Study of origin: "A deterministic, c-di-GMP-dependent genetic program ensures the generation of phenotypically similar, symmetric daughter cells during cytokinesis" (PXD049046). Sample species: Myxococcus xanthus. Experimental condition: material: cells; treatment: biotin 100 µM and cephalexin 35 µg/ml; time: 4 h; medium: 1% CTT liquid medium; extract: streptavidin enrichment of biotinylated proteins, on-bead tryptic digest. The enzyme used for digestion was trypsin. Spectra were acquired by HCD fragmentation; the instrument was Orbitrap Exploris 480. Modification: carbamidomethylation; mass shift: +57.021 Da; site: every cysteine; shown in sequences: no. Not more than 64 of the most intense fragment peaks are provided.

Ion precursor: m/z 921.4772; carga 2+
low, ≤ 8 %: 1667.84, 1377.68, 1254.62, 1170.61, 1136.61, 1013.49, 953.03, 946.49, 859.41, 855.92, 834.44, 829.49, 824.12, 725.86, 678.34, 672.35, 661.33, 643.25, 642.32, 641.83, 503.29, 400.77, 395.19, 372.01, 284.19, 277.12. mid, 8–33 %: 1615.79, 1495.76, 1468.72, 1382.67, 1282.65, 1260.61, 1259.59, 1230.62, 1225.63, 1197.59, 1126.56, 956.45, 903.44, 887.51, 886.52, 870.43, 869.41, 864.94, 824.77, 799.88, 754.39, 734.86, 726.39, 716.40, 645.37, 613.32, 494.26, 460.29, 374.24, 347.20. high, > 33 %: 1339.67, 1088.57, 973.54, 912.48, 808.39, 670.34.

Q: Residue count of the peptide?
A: It has 18 residues.

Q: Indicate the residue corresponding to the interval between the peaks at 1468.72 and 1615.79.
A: A residue mass of 147.07, that of phenylalanine (F), matches the observed gap of 147.07.

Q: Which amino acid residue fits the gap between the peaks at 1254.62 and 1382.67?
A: The separation is 128.05, consistent with glutamine (Q) at residue mass 128.06.

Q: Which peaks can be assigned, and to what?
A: 347.20 is y3 +TAR | 460.29 is y4 +I | 645.37 is y6 +GQ | 716.40 is y7 +A | 829.49 is y8 +L | 886.52 is y9 +G | 973.54 is y10 +S | 1088.57 is y11 +D | 1225.63 is y12 +H | 613.32 is y12 2+ | 1282.65 is y13 +G | 641.83 is y13 2+ | 1339.67 is y14 +G | 670.34 is y14 2+ | 1468.72 is y15 +E | 734.86 is y15 2+ | 1615.79 is y16 +F | 808.39 is y16 2+ | 864.94 is y17 2+ +L | 374.24 is b3 +ILF | 503.29 is b4 +E | 754.39 is b7 +GGH | 869.41 is b8 +D | 956.45 is b9 +S | 1126.56 is b11 +GL | 1197.59 is b12 +A | 1254.62 is b13 +G | 1382.67 is b14 +Q | 1495.76 is b15 +I | 1667.84 is b17 +TA | 834.44 is b17 2+ | 661.33 is y14-H2O 2+ | 725.86 is y15-H2O 2+ | 799.88 is y16-NH3 2+ | 855.92 is y17-H2O 2+ | 912.48 is parent-H2O 2+ | 277.12 is FE internal

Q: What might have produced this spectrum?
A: ILFEGGHDSGLAGQITAR 0.99

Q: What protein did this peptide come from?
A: Aldolase (HNV28_12545, A0A7Y4IH28), residues 41 to 58.

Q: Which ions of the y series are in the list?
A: y3, y4, y6, y7, y8, y9, y10, y11, y12, y13, y14, y15, y16 and y17.